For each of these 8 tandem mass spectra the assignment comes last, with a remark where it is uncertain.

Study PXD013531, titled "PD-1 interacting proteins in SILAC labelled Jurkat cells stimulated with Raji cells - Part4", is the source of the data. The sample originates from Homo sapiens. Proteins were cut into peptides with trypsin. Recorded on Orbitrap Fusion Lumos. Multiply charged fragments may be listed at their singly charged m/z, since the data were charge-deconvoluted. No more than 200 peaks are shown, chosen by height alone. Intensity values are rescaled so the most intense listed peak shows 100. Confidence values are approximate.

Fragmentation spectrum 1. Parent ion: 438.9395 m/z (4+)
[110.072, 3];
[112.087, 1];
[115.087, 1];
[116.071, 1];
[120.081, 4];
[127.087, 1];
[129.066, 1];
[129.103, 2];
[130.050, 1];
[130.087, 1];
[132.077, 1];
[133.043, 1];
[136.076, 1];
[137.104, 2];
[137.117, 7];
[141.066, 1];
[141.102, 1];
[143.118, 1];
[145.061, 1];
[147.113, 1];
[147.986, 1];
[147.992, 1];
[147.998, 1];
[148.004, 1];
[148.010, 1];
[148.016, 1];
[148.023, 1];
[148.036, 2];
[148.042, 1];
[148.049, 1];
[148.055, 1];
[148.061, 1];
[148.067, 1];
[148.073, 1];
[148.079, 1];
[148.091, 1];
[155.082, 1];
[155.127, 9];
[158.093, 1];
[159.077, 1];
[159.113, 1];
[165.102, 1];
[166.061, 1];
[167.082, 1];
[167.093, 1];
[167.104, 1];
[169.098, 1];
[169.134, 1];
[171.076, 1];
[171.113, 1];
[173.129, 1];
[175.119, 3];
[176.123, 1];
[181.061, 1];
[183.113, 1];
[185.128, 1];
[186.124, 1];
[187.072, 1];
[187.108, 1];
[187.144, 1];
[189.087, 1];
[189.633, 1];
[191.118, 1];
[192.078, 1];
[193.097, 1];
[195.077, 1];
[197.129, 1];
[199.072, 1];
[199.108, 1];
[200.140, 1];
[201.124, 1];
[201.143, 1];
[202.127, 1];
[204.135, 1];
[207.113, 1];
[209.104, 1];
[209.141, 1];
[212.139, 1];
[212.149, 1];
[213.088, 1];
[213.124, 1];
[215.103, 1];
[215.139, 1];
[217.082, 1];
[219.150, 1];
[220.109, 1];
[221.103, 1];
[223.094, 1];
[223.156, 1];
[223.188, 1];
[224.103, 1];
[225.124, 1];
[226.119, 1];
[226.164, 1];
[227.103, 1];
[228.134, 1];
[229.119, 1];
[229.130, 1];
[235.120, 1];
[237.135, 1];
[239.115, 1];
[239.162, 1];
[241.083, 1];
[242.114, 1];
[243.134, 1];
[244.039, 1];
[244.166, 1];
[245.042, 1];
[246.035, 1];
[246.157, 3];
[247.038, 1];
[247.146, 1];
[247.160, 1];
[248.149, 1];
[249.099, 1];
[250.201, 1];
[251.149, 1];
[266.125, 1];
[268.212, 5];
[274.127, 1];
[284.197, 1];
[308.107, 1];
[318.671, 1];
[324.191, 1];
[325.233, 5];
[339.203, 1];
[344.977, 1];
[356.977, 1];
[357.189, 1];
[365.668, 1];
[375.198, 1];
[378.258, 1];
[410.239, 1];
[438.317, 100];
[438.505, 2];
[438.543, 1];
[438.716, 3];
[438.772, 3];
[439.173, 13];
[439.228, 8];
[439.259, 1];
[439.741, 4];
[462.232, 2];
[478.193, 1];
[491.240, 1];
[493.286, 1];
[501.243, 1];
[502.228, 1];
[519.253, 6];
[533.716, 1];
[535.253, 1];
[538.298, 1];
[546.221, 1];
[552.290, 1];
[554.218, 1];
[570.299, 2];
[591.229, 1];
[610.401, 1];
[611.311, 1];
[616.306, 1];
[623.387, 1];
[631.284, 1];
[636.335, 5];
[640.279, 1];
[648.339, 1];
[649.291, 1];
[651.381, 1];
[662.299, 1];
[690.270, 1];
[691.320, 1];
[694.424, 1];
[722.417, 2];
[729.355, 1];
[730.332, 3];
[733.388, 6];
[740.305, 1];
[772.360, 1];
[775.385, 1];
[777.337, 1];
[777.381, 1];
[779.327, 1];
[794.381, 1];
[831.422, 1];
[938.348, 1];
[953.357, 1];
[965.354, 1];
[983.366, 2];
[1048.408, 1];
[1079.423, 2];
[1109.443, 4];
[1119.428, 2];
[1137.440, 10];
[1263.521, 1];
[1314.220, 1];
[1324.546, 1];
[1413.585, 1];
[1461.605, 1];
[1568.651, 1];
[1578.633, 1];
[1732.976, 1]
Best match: GPHHLDNSSPGPGSEAR + a calcium ion in place of two protons (+37.947 Da) (site open) (confidence 90%)
Protein's organism: Homo sapiens
Identified fragments: y1 (175.119); y2 (246.157); y3 (375.198); y4 (462.232); y5 (519.253); y6 (616.306); y13 (1324.546); y14 (1461.605); b2 (155.082); b4²⁺ (215.103); b9 (983.366); b11 (1137.440); b16 (1578.633); y1-NH3 (158.093); y2-NH3 (229.130); y3-H2O (357.189); y5-H2O (501.243); y5-NH3 (502.228); b3-H2O (274.127); b9-H2O (965.354); b11-H2O (1119.428); a2 (127.087); a11 (1109.443); int SPG-H2O (224.103); int SPG (242.114); Imm-H (110.072); Imm-R-NH3 (112.087); y1 isotope (176.123); y2 isotope (247.160)

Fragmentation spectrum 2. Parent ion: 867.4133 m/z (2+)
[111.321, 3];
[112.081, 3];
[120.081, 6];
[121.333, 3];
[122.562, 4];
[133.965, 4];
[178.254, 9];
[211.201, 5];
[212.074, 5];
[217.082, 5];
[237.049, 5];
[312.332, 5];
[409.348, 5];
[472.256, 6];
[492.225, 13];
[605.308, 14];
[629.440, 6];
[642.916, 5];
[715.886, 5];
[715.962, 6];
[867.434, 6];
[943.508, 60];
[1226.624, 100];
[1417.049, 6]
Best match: TDFGSPGEPQIIFC[Carbamidomethyl]R[Label:13C(6)15N(4)] (confidence 90%)
Elemental formula: C70[13C]6H114N16[15N]4O24S | Calculated monoisotopic mass: 1732.8118 Da | Protein's organism: Homo sapiens
Identified fragments: y3 (492.225); y4 (605.308); y7 (943.508); y7²⁺ (472.256); y10 (1226.624); b2 (217.082); Imm-F (120.081)

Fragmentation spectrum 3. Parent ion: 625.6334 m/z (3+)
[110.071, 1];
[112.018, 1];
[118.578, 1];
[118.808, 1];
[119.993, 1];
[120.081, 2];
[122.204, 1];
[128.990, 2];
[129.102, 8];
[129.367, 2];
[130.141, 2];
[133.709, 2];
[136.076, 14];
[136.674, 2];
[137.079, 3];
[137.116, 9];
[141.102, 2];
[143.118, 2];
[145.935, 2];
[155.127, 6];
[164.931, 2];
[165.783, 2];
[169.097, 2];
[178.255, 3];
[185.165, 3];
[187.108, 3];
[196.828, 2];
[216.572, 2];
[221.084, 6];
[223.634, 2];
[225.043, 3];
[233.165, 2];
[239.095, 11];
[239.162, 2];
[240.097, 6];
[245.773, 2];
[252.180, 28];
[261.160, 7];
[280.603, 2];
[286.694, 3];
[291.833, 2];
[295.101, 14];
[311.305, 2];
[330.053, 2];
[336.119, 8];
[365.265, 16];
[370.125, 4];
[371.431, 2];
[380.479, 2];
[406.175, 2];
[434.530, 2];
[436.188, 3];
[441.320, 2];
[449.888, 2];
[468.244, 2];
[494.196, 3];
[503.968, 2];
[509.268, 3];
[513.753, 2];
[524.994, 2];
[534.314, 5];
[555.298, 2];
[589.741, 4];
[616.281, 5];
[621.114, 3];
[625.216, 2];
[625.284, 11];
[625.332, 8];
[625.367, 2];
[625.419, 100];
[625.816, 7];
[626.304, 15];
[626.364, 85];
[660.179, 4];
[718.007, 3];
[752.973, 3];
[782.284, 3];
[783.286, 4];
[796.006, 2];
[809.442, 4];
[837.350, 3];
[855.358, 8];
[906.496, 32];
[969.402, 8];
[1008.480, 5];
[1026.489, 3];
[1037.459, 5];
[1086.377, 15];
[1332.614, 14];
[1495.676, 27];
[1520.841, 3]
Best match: K[Label:13C(6)15N(2)]DEESGGGSNPFQHLEK[Label:13C(6)15N(2)] (confidence 85%)
Elemental formula: C66[13C]12H119N19[15N]4O30 | Calculated monoisotopic mass: 1873.8777 Da | Protein's organism: Homo sapiens
Identified fragments: y1 (155.127); y4 (534.314); y6 (809.442); y7 (906.496); b9 (855.358); b10 (969.402); y1-H2O (137.116); b9-H2O (837.350); Imm-H (110.071); Imm-F (120.081)

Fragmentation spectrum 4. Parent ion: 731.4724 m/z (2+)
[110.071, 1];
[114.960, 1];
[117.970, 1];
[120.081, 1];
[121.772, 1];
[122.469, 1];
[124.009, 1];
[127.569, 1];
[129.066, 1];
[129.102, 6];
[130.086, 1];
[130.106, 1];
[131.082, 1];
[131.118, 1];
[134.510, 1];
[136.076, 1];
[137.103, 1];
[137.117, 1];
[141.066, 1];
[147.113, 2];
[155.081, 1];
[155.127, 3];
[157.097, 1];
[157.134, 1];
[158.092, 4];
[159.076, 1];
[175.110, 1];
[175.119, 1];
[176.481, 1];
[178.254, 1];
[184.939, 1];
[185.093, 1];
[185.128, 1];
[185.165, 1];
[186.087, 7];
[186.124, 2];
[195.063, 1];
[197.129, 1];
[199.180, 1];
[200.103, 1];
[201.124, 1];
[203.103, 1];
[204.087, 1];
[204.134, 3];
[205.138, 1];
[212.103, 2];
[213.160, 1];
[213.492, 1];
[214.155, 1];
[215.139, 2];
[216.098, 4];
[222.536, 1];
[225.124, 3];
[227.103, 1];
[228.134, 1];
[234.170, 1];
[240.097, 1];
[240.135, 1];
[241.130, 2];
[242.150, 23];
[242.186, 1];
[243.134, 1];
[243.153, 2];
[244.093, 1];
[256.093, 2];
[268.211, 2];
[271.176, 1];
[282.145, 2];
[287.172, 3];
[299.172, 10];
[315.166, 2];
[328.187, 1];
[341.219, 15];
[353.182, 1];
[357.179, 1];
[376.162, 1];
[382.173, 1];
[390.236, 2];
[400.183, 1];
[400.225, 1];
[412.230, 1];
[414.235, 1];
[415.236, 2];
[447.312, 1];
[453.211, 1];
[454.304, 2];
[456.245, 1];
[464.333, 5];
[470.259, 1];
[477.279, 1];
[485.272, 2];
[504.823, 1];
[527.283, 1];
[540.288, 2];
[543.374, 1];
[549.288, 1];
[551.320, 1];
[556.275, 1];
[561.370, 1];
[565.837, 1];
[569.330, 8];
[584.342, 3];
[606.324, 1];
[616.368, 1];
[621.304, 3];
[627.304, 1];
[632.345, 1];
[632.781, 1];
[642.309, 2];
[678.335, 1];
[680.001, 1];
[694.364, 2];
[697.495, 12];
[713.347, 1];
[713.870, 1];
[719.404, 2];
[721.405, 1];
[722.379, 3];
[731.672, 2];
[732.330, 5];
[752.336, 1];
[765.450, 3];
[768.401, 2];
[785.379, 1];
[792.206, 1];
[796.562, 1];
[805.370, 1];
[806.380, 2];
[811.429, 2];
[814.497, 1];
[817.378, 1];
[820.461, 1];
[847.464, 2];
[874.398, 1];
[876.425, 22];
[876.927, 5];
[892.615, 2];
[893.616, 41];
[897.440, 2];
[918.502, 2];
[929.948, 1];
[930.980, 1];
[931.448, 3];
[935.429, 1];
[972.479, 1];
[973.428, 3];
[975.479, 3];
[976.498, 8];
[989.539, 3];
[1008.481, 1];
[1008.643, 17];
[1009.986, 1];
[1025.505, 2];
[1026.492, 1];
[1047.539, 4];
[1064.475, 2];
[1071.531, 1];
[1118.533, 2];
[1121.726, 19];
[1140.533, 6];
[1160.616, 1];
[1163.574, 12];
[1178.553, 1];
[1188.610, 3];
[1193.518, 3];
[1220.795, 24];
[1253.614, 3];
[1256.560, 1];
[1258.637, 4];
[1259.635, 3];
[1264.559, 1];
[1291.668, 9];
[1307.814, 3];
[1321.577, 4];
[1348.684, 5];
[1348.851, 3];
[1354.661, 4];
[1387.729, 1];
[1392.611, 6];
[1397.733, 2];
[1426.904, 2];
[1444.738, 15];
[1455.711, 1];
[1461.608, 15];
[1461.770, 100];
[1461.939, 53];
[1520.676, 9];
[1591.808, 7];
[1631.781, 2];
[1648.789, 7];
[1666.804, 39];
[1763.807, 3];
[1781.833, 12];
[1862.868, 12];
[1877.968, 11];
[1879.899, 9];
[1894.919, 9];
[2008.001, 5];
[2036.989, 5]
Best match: LQVLDPVPK[Label:13C(6)15N(2)]PVIK[Label:13C(6)15N(2)] (confidence 99%)
Elemental formula: C57[13C]12H120N12[15N]4O17 | Calculated monoisotopic mass: 1460.9301 Da | Protein's organism: Homo sapiens
Identified fragments: y1 (155.127); y2 (268.211); y4 (464.333); y6 (697.495); y7 (796.562); y8 (893.616); y8²⁺ (447.312); y9 (1008.643); y9²⁺ (504.823); y10 (1121.726); y10²⁺ (561.370); y11 (1220.795); y12 (1348.851); b2 (242.150); b3 (341.219); b4 (454.304); b5 (569.330); b7 (765.450); b12 (1307.814); y1-H2O (137.117); b2-NH3 (225.124); b5-H2O (551.320); a2 (214.155); p (1461.939); int VLD (328.187); int QVLD (456.245); int PK[Label:13C(6)15N(2)]PVI (543.374); b2 isotope (243.153)

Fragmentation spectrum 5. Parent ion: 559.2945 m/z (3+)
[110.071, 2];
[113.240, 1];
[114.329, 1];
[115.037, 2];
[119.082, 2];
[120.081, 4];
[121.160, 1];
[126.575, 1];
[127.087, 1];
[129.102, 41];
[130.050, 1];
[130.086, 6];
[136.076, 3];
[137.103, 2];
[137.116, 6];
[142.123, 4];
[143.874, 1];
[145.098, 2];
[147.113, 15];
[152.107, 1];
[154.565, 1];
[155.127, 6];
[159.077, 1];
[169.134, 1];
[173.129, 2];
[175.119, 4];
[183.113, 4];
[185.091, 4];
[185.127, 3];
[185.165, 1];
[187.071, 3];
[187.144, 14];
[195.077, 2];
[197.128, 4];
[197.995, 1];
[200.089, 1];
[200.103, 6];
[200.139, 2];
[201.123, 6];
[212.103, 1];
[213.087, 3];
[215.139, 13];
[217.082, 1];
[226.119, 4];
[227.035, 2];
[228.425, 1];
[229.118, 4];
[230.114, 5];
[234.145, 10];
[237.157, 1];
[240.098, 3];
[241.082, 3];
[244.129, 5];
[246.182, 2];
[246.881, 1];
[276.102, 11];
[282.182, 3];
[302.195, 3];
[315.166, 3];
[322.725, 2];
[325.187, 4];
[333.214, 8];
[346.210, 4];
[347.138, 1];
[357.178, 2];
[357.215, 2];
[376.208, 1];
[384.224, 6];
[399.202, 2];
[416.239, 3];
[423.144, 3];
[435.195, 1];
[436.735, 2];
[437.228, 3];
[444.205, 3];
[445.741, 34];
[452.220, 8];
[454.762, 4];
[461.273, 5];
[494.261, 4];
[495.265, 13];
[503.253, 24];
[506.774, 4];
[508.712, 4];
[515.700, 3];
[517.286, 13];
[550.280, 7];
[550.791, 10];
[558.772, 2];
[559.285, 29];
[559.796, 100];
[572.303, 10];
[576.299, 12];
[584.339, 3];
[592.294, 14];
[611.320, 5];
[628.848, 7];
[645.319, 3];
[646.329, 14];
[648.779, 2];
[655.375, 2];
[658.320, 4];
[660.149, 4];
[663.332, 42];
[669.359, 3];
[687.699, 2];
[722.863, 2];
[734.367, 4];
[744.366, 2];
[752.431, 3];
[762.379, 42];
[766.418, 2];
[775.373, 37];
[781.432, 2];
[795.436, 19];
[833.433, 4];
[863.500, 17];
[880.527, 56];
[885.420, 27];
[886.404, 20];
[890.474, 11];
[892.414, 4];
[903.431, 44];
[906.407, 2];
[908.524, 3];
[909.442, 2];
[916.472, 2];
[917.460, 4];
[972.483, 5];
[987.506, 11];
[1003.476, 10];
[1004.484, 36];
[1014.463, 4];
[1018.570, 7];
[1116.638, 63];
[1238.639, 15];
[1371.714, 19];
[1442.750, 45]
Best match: KADIGVAM[Carbamidomethyl]GIAGSDVSK (confidence 75%)
Identified fragments: y1 (147.113); y2 (234.145); y3 (333.214); y6 (592.294); y7 (663.332); y9 (833.433); b2 (200.139); b3 (315.166); b6 (584.339); b7 (655.375); y1-H2O (129.102); y1-NH3 (130.086); y7-H2O (645.319); b2-NH3 (183.113)

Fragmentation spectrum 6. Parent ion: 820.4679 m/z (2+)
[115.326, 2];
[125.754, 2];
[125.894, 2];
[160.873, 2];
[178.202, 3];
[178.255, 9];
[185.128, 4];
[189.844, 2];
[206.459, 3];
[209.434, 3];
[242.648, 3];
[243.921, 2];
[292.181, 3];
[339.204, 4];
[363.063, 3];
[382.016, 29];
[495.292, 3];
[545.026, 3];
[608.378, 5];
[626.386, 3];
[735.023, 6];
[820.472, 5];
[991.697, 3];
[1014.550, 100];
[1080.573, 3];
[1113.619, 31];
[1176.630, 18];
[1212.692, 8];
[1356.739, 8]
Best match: LGLGSVVPVEYLLDR[Label:13C(6)15N(4)] (confidence 90%)
Elemental formula: C69[13C]6H124N14[15N]4O22 | Calculated monoisotopic mass: 1638.9220 Da | Protein's organism: Homo sapiens
Identified fragments: y1 (185.128); y8 (1014.550); y9 (1113.619); y10 (1212.692); y12 (1356.739); b7 (626.386); b7-H2O (608.378); p²⁺ (820.472)

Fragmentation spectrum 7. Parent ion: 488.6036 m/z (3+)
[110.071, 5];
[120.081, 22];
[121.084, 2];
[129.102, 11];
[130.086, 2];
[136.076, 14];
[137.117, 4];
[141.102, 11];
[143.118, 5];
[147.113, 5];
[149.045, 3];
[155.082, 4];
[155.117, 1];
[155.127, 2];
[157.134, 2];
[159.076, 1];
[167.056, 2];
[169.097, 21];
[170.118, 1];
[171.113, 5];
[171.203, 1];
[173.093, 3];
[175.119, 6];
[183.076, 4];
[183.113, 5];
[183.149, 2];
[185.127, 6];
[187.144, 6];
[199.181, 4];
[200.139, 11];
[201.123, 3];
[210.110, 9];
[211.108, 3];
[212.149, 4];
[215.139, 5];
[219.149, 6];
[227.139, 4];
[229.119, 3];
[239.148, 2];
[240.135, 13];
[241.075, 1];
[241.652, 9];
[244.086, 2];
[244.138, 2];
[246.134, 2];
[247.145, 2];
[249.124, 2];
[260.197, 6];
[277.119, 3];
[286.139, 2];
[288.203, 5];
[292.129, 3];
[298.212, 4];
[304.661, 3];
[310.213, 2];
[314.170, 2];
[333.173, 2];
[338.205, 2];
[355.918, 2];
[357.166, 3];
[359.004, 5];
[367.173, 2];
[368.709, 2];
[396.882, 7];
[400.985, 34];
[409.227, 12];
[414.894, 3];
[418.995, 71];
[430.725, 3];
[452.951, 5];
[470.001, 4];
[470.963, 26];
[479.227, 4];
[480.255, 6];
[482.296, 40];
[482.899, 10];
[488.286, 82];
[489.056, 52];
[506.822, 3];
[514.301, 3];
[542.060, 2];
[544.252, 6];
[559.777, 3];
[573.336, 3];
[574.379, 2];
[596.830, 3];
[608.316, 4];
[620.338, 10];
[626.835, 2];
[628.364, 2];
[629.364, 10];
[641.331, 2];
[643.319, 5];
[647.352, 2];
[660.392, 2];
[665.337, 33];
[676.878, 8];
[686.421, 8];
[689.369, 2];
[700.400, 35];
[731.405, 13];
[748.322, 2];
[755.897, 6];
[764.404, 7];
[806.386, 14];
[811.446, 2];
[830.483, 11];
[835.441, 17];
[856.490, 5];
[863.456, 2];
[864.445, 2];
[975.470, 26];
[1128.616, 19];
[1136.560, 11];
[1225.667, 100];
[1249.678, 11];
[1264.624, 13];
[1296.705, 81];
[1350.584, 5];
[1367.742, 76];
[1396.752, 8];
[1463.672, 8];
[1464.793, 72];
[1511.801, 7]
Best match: HQTLQGVAFPISR[Label:13C(6)15N(4)] (confidence 99%)
Elemental formula: C59[13C]6H104N16[15N]4O18 | Calculated monoisotopic mass: 1462.7920 Da | Protein's organism: Homo sapiens
Identified fragments: y1 (185.127); y4 (482.296); y4²⁺ (241.652); y5 (629.364); y6 (700.400); y8 (856.490); b3 (367.173); b4 (480.255); b5 (608.316); b5²⁺ (304.661); b6 (665.337); b6²⁺ (333.173); b7 (764.404); b8 (835.441); b11²⁺ (596.830); Imm-H (110.071); Imm-F (120.081); Imm-F isotope (121.084)

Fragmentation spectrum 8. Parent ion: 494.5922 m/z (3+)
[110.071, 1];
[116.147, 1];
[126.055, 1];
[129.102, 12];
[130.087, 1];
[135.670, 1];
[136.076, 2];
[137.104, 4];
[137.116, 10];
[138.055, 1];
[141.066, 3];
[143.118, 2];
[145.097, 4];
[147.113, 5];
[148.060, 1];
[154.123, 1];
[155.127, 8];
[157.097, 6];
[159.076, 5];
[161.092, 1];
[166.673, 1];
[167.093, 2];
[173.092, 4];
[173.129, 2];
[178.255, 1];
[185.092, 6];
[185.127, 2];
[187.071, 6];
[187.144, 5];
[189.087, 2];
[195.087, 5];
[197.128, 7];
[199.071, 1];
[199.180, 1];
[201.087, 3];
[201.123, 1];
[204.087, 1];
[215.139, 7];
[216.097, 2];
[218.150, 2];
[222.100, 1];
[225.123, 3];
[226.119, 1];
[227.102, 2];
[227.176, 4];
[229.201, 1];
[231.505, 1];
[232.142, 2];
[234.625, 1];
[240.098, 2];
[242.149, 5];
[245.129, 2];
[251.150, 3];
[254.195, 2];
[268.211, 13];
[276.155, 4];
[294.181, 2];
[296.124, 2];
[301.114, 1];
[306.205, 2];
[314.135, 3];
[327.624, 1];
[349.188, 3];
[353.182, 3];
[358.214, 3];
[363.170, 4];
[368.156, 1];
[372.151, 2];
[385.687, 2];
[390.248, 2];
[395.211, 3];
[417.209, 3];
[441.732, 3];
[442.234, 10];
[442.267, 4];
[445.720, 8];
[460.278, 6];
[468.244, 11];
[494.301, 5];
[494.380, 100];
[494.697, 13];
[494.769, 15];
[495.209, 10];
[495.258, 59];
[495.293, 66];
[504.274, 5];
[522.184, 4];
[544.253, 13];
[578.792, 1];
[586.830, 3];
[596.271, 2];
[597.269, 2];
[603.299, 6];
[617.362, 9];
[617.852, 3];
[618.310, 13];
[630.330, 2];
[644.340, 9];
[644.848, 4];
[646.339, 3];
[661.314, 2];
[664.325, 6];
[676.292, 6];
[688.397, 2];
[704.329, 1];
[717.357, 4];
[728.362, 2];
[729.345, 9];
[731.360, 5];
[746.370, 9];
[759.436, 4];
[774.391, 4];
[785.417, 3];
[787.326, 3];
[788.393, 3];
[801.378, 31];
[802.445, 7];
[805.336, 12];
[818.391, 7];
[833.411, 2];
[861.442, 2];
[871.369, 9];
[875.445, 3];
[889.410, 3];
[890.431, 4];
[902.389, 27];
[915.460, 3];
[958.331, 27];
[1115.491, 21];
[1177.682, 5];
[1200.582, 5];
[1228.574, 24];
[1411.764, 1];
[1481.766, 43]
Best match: GHDER[Label:13C(6)15N(4)]EHPFLVK[Label:13C(6)15N(2)] (confidence 98%)
Elemental formula: C53[13C]12H98N14[15N]6O19 | Calculated monoisotopic mass: 1480.7542 Da | Protein's organism: Homo sapiens
Identified fragments: y1 (155.127); y2 (254.195); y5²⁺ (306.205); y9²⁺ (586.830); y10²⁺ (644.340); b2 (195.087); b7 (871.369); b9 (1115.491); b10 (1228.574); b11²⁺ (664.325); y1-H2O (137.116); a2 (167.093); a10 (1200.582); p (1481.766); Imm-H (110.071); y10²⁺ isotope (644.848)